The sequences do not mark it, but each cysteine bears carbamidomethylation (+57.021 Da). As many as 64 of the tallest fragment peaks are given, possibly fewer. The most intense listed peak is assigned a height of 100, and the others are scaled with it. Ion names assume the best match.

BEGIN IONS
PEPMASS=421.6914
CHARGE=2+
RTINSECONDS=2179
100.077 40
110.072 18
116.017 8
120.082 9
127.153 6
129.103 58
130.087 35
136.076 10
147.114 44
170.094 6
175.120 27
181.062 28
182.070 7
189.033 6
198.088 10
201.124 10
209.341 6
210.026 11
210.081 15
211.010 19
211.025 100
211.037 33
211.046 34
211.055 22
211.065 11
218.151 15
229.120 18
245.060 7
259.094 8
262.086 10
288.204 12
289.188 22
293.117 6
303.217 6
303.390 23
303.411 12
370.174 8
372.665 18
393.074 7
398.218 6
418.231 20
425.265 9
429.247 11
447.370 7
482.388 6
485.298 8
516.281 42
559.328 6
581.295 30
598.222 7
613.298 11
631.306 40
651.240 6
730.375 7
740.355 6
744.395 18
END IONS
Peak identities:
147.114 → y1 +K
218.151 → y2 +A
289.188 → y3 +A
418.231 → y4 +E
581.295 → y5 +Y
262.086 → b2 +NM(ox)
129.103 → y1-H2O
130.087 → y1-NH3
201.124 → y2-NH3
198.088 → b2-CH4SO
245.060 → b2-NH3
136.076 → immonium Y
Putative IDs:
1. NM(ox)YEAAK, firm
Modifications: oxidation on M2
Molecular formula: C35H55N9O13S
Share of listed intensity explained: 28%
Bonds covered: 5 of 6
Stretches of unproven order: N1-M2

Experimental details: Material from Drosophila melanogaster was analysed. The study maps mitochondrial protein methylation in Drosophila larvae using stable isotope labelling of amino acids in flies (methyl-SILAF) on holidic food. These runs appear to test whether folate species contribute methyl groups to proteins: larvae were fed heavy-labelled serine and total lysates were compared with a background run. The protease here was trypsin. MS2 fragmentation method: HCD.